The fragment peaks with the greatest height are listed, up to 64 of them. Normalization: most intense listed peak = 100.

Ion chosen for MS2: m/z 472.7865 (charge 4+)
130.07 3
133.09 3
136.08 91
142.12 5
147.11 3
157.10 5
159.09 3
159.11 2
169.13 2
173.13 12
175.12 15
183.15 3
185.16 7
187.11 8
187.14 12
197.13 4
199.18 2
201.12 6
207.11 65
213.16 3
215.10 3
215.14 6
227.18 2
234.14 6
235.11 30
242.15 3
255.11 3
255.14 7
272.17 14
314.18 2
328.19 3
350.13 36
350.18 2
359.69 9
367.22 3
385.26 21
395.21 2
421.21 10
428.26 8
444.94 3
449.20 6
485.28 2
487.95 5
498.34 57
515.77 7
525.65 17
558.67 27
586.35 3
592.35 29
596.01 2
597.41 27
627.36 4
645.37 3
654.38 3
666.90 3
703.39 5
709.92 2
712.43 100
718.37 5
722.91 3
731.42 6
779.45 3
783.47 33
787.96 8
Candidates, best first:
#1 ITVLEALRHPIQVSRR [99%]
Formula: C83H146N28O22
Mass error: +0.1 ppm
Matched intensity: 20%
Cleavages seen: 10 of 15
Residues whose order the peaks leave open: L7-H9, P10-I11, Q12-S14
Explained peaks: 175.12 y1; 187.14 a2; 197.13 b2-H2O; 215.14 b2; 428.26 y7²⁺; 444.94 y11³⁺; 487.95 y12³⁺; 525.65 y13³⁺; 558.67 y14³⁺; 592.35 y15³⁺; 627.36 b6; 645.37 y5; 666.90 y11²⁺; 722.91 y12-NH3²⁺; 731.42 y12²⁺; 779.45 b14²⁺; 787.96 y13²⁺
Apparently also in the isolation window: YADVIIPR (2+, m/z 473.77): 235.11 b2; 272.17 y2; 350.13 b3; 385.26 y3; 449.20 b4; 498.34 y4; 597.41 y5; 712.43 y6; 783.47 y7

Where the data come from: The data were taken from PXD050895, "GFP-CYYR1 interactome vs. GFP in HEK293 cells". This sample is of Homo sapiens origin. Sample details: strain: HEK293; material: cell lysate; extract: GFP-Trap affinity pull-down. Digestion was done with trypsin. Spectra from Q Exactive HF-X, fragmentation method HCD.